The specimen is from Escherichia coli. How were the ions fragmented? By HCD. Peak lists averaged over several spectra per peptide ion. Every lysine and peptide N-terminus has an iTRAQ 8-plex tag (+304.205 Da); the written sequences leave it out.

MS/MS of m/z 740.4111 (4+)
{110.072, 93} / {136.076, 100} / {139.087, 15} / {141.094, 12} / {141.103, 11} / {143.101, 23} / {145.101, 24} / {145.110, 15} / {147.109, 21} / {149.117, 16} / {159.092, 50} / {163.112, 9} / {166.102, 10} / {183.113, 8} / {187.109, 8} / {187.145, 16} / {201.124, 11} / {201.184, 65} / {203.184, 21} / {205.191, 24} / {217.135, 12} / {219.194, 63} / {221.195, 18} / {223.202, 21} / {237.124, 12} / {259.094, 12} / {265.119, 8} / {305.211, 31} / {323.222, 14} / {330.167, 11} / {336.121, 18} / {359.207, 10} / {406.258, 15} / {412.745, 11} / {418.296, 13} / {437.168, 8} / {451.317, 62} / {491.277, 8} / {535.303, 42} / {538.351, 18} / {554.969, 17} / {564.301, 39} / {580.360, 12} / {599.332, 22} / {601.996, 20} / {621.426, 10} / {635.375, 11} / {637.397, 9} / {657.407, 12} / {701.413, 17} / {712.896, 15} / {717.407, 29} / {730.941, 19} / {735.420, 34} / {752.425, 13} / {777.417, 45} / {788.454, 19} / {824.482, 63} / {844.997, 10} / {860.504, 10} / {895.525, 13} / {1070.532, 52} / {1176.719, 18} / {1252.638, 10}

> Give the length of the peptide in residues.
Length: 18 residues.

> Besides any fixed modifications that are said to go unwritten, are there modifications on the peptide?
The answer is no.

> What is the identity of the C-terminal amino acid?
K (lysine).

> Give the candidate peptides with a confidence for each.
TEVTYGDVTLDFGKPFEK, probability 99%

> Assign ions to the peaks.
  136.08 imm. Y
  305.21 whole tag
  330.17 internal EVT
  336.12 internal YGD
  406.26 b1
  412.75 y4++
  437.17 internal TYGD
  451.32 y1
  535.30 b2
  580.36 y2
  637.40 internal FGK
  657.41 y6++
  717.41 b4-H2O
  730.94 y7++
  735.42 b4
  752.43 internal DFGK
  788.45 y8++
  824.48 y4
  845.00 y9++
  895.53 y10++
  1070.53 b7
  1252.64 b9-H2O

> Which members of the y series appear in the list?
y1, y2, y4, y6, y7, y8, y9 and y10.

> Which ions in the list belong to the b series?
b1, b2, b4 and b7.

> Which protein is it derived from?
Lysine--tRNA ligase (lysS, P0A8N3), residues 309 to 326.